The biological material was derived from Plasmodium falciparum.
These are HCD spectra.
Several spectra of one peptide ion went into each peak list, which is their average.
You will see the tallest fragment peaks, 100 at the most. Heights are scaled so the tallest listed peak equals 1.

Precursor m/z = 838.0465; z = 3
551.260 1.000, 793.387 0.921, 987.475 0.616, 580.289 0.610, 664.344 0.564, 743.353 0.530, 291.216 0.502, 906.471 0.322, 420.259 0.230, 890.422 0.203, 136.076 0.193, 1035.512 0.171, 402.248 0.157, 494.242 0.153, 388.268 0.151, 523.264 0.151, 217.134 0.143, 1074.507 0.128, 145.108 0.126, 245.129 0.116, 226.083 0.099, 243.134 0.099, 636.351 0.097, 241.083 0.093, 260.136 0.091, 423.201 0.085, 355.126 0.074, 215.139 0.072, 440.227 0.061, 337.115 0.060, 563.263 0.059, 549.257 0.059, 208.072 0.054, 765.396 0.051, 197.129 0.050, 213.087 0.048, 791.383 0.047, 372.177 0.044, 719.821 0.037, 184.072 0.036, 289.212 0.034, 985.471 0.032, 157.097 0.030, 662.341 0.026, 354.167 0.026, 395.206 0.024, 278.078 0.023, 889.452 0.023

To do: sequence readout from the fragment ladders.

The precursor sits at m/z 838.0465 with charge 3+, so the neutral mass is 2511.118 Da.

Take water plus a proton (19.018) as the start and read the y series from the C-terminus:
y1 291.216: +272.198 = K(+144.10)
y2 420.259: +129.043 = E
y 580.289: +160.030 = a gap that fits C + G (order open)
y 743.353: +163.064 = Y
y 890.422: +147.069 = F
y 987.475: +97.053 = P
y 1074.507: +87.032 = S
Final y -> MH+: 1437.62 = a gap that this step does not resolve

b ions, from the N-terminus, starting at a proton (1.007):
b1 260.136: +259.129 = D with the terminal +144.10
b2 423.201: +163.065 = Y
b3 551.260: +128.059 = Q
b4 664.344: +113.084 = L/I
b5 793.387: +129.043 = E
b6 906.471: +113.084 = L/I
b7 1035.512: +129.041 = E

Between the cleavages of b 1035.512 and y 1074.507, by the precursor mass: 403.11 = a gap that this step does not resolve

Result: [+144.1021]-DYQLELE<403.11>SPFY<160.030>EK[+144.1021], incomplete where a mass is shown. Each L may be isoleucine.

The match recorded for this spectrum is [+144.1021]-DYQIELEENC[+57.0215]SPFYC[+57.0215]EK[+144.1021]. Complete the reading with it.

403.11 Da is ENC[+57.0215], whose residues add up to 403.116.
160.030 Da is C[+57.0215], whose residues add up to 160.031.
Peptide mass: 2511.118 Da (calculated).

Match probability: 99%
Marked peaks: 136.076 Y immonium, 145.108 tag ion, 215.139 int IE-CO, 217.134 int PF-CO, 243.134 int IE, 245.129 int PF, 260.136 b1, 291.216 y1, 372.177 y4^2+, 395.206 a2, 402.248 y2-H2O, 420.259 y2, 423.201 b2, 494.242 y6^2+, 523.264 a3, 551.260 b3, 563.263 y3-NH3, 580.289 y3, 636.351 a4, 664.344 b4, 743.353 y4, 765.396 a5, 793.387 b5, 889.452 b6-NH3, 890.422 y5, 906.471 b6, 987.475 y6, 1035.512 b7, 1074.507 y7